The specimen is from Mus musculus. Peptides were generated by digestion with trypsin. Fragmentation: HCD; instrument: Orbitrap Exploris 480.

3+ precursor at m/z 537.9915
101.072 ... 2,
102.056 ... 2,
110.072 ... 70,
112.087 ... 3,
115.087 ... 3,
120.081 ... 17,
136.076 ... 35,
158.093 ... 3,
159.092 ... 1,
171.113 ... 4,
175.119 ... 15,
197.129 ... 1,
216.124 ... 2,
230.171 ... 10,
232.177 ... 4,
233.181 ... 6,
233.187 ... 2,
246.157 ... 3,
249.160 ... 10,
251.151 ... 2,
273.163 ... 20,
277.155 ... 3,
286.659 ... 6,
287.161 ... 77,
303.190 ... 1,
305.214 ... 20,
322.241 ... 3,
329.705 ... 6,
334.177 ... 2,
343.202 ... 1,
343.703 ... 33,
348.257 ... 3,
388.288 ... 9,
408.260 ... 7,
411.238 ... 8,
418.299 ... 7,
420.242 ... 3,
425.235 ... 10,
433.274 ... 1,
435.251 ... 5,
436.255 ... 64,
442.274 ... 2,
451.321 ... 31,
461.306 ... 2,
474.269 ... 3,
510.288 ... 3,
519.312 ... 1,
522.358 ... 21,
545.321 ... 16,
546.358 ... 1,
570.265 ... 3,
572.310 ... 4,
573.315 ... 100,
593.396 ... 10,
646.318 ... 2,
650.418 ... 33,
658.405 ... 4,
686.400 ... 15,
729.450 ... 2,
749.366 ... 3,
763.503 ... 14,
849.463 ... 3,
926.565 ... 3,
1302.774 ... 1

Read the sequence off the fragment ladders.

The 3+ precursor at m/z 537.9915 corresponds to a neutral mass of 1610.953 Da.

Start at 19.018 (water plus a proton) and follow the y series from the C-terminus:
y1 451.321: +432.303 = K(+304.21)
y2 522.358: +71.037 = A
y3 593.396: +71.038 = A
y4 650.418: +57.022 = G
y5 763.503: +113.085 = L/I
y6 926.565: +163.062 = Y
How far from the last y ion to MH+? 685.39 = residues left unassigned

b ladder as read from the N-terminus, with a proton (1.007) as the base:
b1 436.255: +435.248 = M with the terminal +304.21
b2 573.315: +137.060 = H
b3 686.400: +113.085 = L/I
b4 849.463: +163.063 = Y

This spectrum was matched to [+304.2071]-MHLYLGAAK[+304.2071], which has a computed mass of 1610.946 Da. Caveat: nothing in these steps tells L from I.

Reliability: 99%
Interpreted peaks:
mz,ion
110.072,imm(H)
136.076,imm(Y)
171.113,internal LG
249.160,internal LY-CO
251.151,internal HL
277.155,internal LY
287.161,b2++
305.214,whole tag
334.177,internal YLG
343.703,b3++
408.260,a1
425.235,b4++
436.255,b1
451.321,y1
510.288,b6++
522.358,y2
545.321,a2
573.315,b2
593.396,y3
650.418,y4
658.405,a3
686.400,b3
763.503,y5
849.463,b4
926.565,y6